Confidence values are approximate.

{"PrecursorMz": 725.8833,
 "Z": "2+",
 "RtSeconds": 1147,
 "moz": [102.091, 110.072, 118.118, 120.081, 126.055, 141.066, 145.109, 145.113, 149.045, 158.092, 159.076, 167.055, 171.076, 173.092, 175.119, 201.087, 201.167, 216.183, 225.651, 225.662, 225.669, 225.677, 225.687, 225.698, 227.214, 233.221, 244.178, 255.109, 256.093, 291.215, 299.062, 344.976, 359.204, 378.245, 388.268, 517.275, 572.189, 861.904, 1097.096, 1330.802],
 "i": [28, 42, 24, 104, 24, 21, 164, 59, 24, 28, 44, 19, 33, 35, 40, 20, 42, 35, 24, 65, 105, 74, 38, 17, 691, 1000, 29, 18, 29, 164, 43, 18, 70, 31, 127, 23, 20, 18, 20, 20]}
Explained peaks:
291.215 y1 +K[+144.1021]
388.268 y2 +P
244.178 b1 +[+144.1021]-V
359.204 b2 +D
517.275 b4 +TG
216.183 a1
145.109 tag ion
Best candidate: [+144.1021]-VDTGATGSTEPK[+144.1021], 0.90
Modifications: an iTRAQ 4-plex tag on the N-terminus and an iTRAQ 4-plex tag on K12 | Theoretical neutral mass: 1449.7555 Da | Bond coverage: 5 of 11 | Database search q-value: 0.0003 | From protein: G protein-regulated inducer of neurite outgrowth 1 (Gprin1, Q3UNH4) | Residues: 551-562 | Measured neutral mass: 1449.752 Da | Order taken from the database: T3-G4, A5-E10

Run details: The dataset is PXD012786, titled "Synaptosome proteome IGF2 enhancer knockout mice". The sample comes from Mus musculus. An enhancer in the IGF2 locus found hypomethylated in neurons of people with major psychosis was deleted in mice to test its role in dopamine function. Striatal synaptosomes from wild-type and Igf2 enhancer knockout mice (two pools of three mice per genotype) were compared by iTRAQ 4-plex quantitative proteomics. Recorded for this sample: strain: 129S1 background; material: striatal synaptosomes; itraq channels: wild type and Igf2 enhancer knockout striatum pools. Cleavage enzyme: trypsin. Data were collected on Q Exactive.